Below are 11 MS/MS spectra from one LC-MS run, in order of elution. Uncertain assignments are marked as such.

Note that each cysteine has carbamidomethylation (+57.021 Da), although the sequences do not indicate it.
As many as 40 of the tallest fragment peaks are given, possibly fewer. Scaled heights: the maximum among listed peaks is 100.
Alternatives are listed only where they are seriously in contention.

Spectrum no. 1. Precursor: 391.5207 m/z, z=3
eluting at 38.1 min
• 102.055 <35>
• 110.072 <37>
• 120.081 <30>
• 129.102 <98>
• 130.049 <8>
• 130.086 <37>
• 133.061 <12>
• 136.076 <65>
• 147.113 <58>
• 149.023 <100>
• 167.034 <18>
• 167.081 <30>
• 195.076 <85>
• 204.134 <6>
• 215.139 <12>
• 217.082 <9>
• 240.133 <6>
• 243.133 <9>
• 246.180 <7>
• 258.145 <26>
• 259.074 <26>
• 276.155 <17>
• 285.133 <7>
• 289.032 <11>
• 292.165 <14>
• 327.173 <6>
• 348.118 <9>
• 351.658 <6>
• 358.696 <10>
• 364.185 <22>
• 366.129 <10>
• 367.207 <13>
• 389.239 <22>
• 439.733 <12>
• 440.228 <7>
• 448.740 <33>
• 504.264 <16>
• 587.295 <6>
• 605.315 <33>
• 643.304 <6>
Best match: EM[Oxidation]YKTDLEK - 0.99
Share of listed intensity explained: 57%
Peak identities:
m/z 102.055: a1
m/z 129.102: y1-H2O
m/z 130.086: y1-NH3
m/z 136.076: Imm-Y
m/z 147.113: y1
m/z 215.139: internal-LE-CO
m/z 217.082: internal-TD
m/z 243.133: internal-LE
m/z 258.145: y2-H2O
m/z 259.074: b2-H2O
m/z 276.155: y2
m/z 292.165: internal-YK
m/z 358.696: y6-NH3^2
m/z 367.207: y6^2
m/z 389.239: y3
m/z 439.733: y7-H2O^2
m/z 440.228: y7-NH3^2
m/z 448.740: y7^2
m/z 504.264: y4
m/z 605.315: y5

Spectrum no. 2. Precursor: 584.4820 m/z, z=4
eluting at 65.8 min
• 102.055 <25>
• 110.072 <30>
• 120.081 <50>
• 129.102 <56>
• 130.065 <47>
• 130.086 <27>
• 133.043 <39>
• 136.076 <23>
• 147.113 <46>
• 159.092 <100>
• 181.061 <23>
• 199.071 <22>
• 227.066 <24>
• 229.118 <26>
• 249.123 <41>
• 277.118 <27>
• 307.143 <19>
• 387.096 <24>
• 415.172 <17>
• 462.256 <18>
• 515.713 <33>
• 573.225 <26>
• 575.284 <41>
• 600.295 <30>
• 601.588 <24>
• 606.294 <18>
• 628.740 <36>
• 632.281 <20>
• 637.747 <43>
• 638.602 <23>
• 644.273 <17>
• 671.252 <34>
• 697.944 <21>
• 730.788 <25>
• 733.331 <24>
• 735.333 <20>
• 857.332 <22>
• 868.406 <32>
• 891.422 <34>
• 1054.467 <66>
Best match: EDCQRWWEDCHTSHTCK - 0.99
Share of listed intensity explained: 55%
Organism: Homo sapiens
Peak identities:
m/z 102.055: a1
m/z 110.072: Imm-H
m/z 129.102: y1-H2O
m/z 130.086: y1-NH3
m/z 133.043: Imm-C(cam)
m/z 147.113: y1
m/z 159.092: Imm-W
m/z 227.066: b2-H2O
m/z 307.143: y2
m/z 387.096: b3-H2O
m/z 515.713: y8^2
m/z 573.225: y9^2
m/z 601.588: y13^3
m/z 628.740: y10-H2O^2
m/z 632.281: y5
m/z 637.747: y10^2
m/z 644.273: y14^3
m/z 671.252: b5-H2O
m/z 730.788: y11^2
m/z 733.331: y6
m/z 857.332: b6-H2O

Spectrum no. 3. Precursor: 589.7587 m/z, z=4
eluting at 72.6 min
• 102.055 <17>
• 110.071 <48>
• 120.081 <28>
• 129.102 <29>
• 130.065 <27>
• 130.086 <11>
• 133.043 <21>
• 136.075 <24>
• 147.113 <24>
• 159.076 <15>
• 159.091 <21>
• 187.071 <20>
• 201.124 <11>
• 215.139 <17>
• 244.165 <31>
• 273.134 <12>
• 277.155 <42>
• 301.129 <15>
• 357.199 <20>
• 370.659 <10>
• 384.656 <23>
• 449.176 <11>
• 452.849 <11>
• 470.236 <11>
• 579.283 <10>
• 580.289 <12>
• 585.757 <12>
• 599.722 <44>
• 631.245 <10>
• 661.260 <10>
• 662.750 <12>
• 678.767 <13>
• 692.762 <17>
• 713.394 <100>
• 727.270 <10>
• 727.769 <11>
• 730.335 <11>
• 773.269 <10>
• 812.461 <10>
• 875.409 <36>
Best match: HYNTN[Deamidated]HEADDWCVPSREPK - 0.55; or HYN[Deamidated]TNHEADDWCVPSREPK - 0.45
Same sequence; the site is what is uncertain.
Organism: Homo sapiens
Peak identities (first sequence):
m/z 102.055: Imm-E
m/z 110.071: Imm-H
m/z 129.102: y1-H2O
m/z 130.086: y1-NH3
m/z 133.043: Imm-C(cam)
m/z 136.075: Imm-Y
m/z 147.113: y1
m/z 159.076: internal-AD-CO
m/z 159.091: Imm-W
m/z 187.071: internal-AD
m/z 244.165: y2
m/z 273.134: a2
m/z 301.129: b2
m/z 357.199: y6^2
m/z 384.656: b6^2
m/z 449.176: b7^2
m/z 470.236: internal-PSRE
m/z 599.722: b10^2
m/z 631.245: b5
m/z 692.762: b11^2
m/z 713.394: y6
m/z 730.335: y12^2
m/z 812.461: y7

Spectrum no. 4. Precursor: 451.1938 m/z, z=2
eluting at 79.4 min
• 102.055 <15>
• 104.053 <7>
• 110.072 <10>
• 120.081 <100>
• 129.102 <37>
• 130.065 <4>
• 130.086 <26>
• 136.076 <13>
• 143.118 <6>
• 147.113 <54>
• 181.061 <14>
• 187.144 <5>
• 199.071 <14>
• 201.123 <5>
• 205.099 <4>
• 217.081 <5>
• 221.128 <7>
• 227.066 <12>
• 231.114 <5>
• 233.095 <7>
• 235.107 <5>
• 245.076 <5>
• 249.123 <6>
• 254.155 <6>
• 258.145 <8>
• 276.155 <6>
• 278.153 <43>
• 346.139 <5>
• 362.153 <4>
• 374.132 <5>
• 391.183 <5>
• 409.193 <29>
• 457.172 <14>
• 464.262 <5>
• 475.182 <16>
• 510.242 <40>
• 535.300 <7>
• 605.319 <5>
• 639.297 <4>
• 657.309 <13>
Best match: EDFTMMK - 0.99
Share of listed intensity explained: 77%
Organism: Homo sapiens
Peak identities:
m/z 102.055: a1
m/z 104.053: Imm-M
m/z 120.081: Imm-F
m/z 129.102: y1-H2O
m/z 130.086: y1-NH3
m/z 147.113: y1
m/z 205.099: internal-TM-CO
m/z 217.081: a2
m/z 221.128: internal-FT-CO
m/z 227.066: b2-H2O
m/z 231.114: internal-FT-H2O
m/z 233.095: internal-TM
m/z 245.076: b2
m/z 249.123: internal-FT
m/z 278.153: y2
m/z 374.132: b3-H2O
m/z 391.183: y3-H2O
m/z 409.193: y3
m/z 475.182: b4-H2O
m/z 510.242: y4
m/z 639.297: y5-H2O
m/z 657.309: y5

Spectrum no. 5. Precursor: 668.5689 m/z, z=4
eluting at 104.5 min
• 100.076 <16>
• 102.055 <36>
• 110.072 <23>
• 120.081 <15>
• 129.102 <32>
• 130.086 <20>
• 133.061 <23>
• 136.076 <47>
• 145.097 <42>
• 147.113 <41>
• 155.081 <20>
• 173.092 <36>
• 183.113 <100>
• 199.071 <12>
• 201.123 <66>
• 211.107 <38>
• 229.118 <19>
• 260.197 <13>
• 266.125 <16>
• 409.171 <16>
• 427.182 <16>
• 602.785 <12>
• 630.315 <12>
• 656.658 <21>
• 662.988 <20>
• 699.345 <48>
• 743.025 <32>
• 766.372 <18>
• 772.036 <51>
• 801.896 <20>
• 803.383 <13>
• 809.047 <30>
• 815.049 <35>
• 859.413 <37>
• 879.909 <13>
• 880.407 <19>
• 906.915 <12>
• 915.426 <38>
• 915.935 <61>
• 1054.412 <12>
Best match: EVESMGAHLN[Deamidated]AYSTREHTAYYIK - 0.90
Share of listed intensity explained: 62%
Organism: Homo sapiens
Peak identities:
m/z 102.055: a1
m/z 110.072: Imm-H
m/z 129.102: y1-H2O
m/z 130.086: y1-NH3
m/z 136.076: Imm-Y
m/z 145.097: internal-TA-CO
m/z 147.113: y1
m/z 155.081: internal-TA-H2O
m/z 173.092: internal-TA
m/z 201.123: a2
m/z 211.107: b2-H2O
m/z 229.118: b2
m/z 260.197: y2
m/z 266.125: internal-GAH
m/z 427.182: b4-H2O
m/z 656.658: y16^3
m/z 699.345: y18^3
m/z 743.025: y19^3
m/z 772.036: y20^3
m/z 801.896: y13^2
m/z 815.049: y21^3
m/z 859.413: y14^2

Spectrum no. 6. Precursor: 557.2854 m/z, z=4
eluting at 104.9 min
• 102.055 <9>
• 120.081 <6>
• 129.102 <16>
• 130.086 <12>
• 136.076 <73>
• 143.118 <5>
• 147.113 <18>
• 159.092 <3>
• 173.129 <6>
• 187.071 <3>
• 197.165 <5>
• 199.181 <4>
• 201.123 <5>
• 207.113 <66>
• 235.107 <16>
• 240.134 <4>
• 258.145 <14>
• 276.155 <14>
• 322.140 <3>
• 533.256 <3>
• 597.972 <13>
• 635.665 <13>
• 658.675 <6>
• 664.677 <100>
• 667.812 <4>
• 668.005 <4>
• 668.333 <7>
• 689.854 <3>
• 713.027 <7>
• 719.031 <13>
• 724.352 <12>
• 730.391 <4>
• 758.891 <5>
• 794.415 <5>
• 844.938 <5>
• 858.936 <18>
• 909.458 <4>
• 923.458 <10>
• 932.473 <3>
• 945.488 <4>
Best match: AYSLGRAEYGRLGLGEGAEEK - 0.90
Share of listed intensity explained: 80%
Organism: Homo sapiens
Peak identities:
m/z 102.055: Imm-E
m/z 129.102: y1-H2O
m/z 130.086: y1-NH3
m/z 136.076: Imm-Y
m/z 147.113: y1
m/z 173.129: internal-SL-CO
m/z 187.071: internal-GE
m/z 201.123: internal-SL
m/z 207.113: a2
m/z 235.107: b2
m/z 258.145: y2-H2O
m/z 276.155: y2
m/z 322.140: b3
m/z 533.256: y5
m/z 597.972: y17^3
m/z 635.665: y18^3
m/z 664.677: y19^3
m/z 689.854: y13^2
m/z 719.031: y20^3
m/z 858.936: y16-H2O^2

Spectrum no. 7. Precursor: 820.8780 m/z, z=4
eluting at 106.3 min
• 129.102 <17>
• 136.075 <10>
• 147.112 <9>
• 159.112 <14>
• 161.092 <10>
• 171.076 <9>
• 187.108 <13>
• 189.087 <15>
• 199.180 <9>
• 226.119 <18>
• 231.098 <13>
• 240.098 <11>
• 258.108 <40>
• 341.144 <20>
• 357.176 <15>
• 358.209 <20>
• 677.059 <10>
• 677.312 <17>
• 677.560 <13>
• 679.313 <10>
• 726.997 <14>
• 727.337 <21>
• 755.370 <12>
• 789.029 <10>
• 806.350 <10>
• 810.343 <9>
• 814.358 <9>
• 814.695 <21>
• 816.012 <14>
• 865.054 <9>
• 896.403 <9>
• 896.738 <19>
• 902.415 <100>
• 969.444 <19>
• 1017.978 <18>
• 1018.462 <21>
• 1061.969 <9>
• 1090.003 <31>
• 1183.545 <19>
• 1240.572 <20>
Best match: TSSVSNPQDSVGSPCSRVGEEEHVYSFPNK - 0.90
Share of listed intensity explained: 66%
Organism: Homo sapiens
Peak identities:
m/z 129.102: y1-H2O
m/z 136.075: Imm-Y
m/z 147.112: y1
m/z 159.112: internal-SV-CO
m/z 161.092: a2
m/z 171.076: b2-H2O
m/z 187.108: internal-SV
m/z 189.087: b2
m/z 226.119: internal-PQ
m/z 258.108: b3-H2O
m/z 341.144: internal-PQD
m/z 357.176: b4-H2O
m/z 358.209: y3
m/z 726.997: y19^3
m/z 727.337: y19^3 isotope
m/z 755.370: y6
m/z 789.029: y21^3
m/z 902.415: y24^3
m/z 969.444: y16^2
m/z 1017.978: y17^2
m/z 1090.003: y19^2
m/z 1240.572: y22^2

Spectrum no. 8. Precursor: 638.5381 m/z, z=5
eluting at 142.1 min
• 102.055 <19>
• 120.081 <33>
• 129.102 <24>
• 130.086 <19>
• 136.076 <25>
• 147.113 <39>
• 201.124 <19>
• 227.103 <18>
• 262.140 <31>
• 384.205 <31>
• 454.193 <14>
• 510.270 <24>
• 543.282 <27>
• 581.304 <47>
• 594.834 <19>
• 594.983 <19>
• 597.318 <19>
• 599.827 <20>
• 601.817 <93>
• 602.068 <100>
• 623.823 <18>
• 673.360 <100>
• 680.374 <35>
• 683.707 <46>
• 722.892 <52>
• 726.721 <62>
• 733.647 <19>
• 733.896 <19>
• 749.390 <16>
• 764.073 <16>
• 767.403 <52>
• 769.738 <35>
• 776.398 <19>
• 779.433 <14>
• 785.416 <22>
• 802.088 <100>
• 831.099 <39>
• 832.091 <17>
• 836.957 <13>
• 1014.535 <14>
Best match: EELRAVSPEEGARVYSQVTVQRSLLEDK - 0.90
Share of listed intensity explained: 52%
Organism: Homo sapiens
Peak identities:
m/z 102.055: a1
m/z 129.102: y1-H2O
m/z 130.086: y1-NH3
m/z 136.076: Imm-Y
m/z 147.113: y1
m/z 201.124: internal-VT
m/z 227.103: internal-PE
m/z 262.140: y2
m/z 384.205: b7-H2O^2
m/z 510.270: b4-H2O
m/z 581.304: b5-H2O
m/z 594.834: y10^2
m/z 680.374: b6-H2O
m/z 683.707: y18^3
m/z 726.721: y19^3
m/z 767.403: b7-H2O
m/z 769.738: y20^3
m/z 785.416: b7
m/z 802.088: y21^3
m/z 831.099: y22^3

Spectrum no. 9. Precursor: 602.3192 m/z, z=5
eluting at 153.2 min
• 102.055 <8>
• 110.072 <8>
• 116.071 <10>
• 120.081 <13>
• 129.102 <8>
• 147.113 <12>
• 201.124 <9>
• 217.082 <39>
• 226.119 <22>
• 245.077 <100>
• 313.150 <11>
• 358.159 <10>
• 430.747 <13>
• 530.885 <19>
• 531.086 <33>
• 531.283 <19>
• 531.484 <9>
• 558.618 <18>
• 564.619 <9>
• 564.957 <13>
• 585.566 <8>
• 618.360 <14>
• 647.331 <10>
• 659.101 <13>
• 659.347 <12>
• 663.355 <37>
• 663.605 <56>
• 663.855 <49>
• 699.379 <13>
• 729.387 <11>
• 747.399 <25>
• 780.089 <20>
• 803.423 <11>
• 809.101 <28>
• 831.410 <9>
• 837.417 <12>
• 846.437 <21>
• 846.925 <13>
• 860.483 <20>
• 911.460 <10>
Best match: DELPQSPGLIHGREVGEFSVLESDRLK - 0.90
Share of listed intensity explained: 57%
Organism: Homo sapiens
Peak identities:
m/z 102.055: Imm-E
m/z 110.072: Imm-H
m/z 120.081: Imm-F
m/z 129.102: y1-H2O
m/z 147.113: y1
m/z 217.082: a2
m/z 226.119: internal-PQ
m/z 245.077: b2
m/z 313.150: internal-PQS
m/z 358.159: b3
m/z 430.747: y7^2
m/z 530.885: y24^5
m/z 531.086: y24^5 isotope
m/z 531.283: y24^5 2nd isotope
m/z 531.484: y24^5 3rd isotope
m/z 618.360: y5
m/z 729.387: y6-H2O
m/z 747.399: y6
m/z 780.089: y21^3
m/z 809.101: y22^3
m/z 860.483: y7

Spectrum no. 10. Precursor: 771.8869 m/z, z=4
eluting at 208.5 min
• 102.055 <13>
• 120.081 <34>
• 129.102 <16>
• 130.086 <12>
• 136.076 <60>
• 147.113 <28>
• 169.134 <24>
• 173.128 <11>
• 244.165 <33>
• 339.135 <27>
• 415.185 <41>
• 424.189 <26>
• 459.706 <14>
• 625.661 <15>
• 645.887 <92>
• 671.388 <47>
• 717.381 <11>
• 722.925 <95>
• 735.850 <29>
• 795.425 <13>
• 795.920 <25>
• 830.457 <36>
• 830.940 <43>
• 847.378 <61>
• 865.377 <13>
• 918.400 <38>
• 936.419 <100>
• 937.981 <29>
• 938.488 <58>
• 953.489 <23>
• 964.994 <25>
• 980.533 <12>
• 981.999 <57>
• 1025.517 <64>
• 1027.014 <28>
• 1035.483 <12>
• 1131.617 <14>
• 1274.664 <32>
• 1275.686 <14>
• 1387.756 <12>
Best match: APGFGGFGSSAVSGGSTAAMITETIIETDKPK - 0.90
Share of listed intensity explained: 51%
Organism: Homo sapiens
Peak identities:
m/z 102.055: Imm-E
m/z 120.081: Imm-F
m/z 129.102: y1-H2O
m/z 130.086: y1-NH3
m/z 147.113: y1
m/z 244.165: y2
m/z 717.381: y6
m/z 795.425: y14^2
m/z 795.920: y14^2 isotope
m/z 830.457: y7
m/z 830.940: y15^2
m/z 847.378: b10-H2O
m/z 865.377: b10
m/z 918.400: b11-H2O
m/z 936.419: b11
m/z 953.489: y18^2
m/z 981.999: y19^2
m/z 1025.517: y20^2
m/z 1035.483: b12
m/z 1274.664: y11
m/z 1387.756: y12

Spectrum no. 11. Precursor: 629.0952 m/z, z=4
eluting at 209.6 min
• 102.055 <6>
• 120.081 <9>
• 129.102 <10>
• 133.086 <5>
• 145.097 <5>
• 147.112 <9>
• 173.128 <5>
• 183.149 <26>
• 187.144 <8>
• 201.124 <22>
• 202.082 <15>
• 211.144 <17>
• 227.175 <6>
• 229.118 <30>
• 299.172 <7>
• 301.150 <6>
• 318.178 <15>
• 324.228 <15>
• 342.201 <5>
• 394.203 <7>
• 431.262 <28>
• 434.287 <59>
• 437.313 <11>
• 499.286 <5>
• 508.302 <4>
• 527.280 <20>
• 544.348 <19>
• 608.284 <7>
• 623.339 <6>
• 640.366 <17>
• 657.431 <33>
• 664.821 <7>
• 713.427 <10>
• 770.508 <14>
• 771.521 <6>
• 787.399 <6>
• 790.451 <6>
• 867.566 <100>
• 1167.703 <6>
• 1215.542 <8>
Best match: VELNALM[Oxidation]TDETISNVPILILGNK - 0.99
Share of listed intensity explained: 87%
Organism: Homo sapiens
Peak identities:
m/z 102.055: Imm-E
m/z 129.102: y1-H2O
m/z 147.112: y1
m/z 183.149: internal-PI-CO
m/z 201.124: a2
m/z 202.082: internal-SN
m/z 211.144: internal-PI
m/z 227.175: internal-IL
m/z 229.118: b2
m/z 299.172: internal-LNA
m/z 301.150: y3-NH3
m/z 318.178: y3
m/z 324.228: internal-PIL
m/z 342.201: b3
m/z 431.262: y4
m/z 434.287: y8^2
m/z 437.313: internal-PILI
m/z 499.286: a5
m/z 527.280: b5
m/z 544.348: y5
m/z 623.339: b6-NH3
m/z 640.366: b6
m/z 657.431: y6
m/z 770.508: y7
m/z 787.399: b7
m/z 867.566: y8
m/z 1167.703: y11
m/z 1215.542: b11-H2O

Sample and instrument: The sample was taken from Homo sapiens. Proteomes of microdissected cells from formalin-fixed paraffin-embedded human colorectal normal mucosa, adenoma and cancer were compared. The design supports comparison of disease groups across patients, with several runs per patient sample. The sample: material: colorectal tissue, microdissected cells (FFPE); clinical group: adenoma. The digesting enzyme was trypsin. For these spectra the fragmentation method was HCD.